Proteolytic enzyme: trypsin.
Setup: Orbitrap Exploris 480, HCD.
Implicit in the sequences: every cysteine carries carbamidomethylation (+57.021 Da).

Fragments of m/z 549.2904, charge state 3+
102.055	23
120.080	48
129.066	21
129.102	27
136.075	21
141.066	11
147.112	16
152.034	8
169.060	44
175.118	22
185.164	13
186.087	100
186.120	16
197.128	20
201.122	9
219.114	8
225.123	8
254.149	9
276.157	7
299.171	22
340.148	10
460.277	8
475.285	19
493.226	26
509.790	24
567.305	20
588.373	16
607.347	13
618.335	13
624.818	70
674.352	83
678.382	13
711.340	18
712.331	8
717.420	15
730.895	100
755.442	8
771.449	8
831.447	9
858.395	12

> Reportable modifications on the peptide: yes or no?
Yes. The peptide carries the following: cyclisation to pyroglutamate on the N-terminus.

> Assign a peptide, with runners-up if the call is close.
[Gln->pyro-Glu]-QLDAGKDFAELAKEK
Chance of being right: 0.90

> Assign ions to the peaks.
[(147.112, "y1"), (276.157, "y2"), (475.285, "y4"), (588.373, "y5"), (717.420, "y6"), (618.335, "y11^2+"), (225.123, "b2"), (340.148, "b3"), (711.340, "b7"), (858.395, "b8"), (129.102, "y1-18"), (197.128, "a2"), (102.055, "immonium E"), (120.080, "immonium F")]